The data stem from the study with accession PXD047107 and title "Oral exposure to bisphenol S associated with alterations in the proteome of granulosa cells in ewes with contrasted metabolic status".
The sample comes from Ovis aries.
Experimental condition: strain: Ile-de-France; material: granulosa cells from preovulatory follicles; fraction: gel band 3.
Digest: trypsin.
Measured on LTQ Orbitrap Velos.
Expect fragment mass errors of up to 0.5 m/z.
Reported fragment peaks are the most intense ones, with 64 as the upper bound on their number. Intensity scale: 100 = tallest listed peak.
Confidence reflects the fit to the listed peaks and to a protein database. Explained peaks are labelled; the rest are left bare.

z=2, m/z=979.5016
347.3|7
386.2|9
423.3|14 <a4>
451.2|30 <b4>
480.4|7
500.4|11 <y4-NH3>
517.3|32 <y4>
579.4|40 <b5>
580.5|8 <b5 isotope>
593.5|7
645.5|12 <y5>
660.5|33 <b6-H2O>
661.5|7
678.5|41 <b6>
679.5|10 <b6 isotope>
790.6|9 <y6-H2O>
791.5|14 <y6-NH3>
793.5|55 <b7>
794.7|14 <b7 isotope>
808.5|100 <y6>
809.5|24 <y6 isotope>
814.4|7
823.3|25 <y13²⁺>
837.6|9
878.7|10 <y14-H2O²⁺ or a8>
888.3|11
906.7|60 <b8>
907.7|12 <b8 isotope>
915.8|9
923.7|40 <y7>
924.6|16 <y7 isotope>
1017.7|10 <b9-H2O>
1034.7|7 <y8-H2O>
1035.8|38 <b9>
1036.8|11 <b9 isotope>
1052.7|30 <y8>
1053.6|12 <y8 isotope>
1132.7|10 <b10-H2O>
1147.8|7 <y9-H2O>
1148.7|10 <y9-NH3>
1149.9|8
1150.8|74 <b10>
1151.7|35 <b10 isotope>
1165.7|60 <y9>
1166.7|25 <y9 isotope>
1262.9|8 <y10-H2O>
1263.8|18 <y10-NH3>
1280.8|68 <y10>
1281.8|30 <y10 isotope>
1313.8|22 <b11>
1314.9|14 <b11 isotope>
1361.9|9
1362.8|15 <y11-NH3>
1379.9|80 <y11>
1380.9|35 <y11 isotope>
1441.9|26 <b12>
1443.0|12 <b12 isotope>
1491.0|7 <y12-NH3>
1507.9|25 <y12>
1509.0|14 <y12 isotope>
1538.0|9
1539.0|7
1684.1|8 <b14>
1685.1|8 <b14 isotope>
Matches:
- ALEHKVDLEDYKNQQK [very strong, 99%]
PTMs: none
Monoisotopic mass: 1956.9905 Da
Precursor error: -0.9 ppm
Explained intensity: 93%
Bond coverage: 11 of 15
Neutral mass: 1956.989 Da
Order not shown by the fragments: A1-E3, N13-Q14, Q15-K16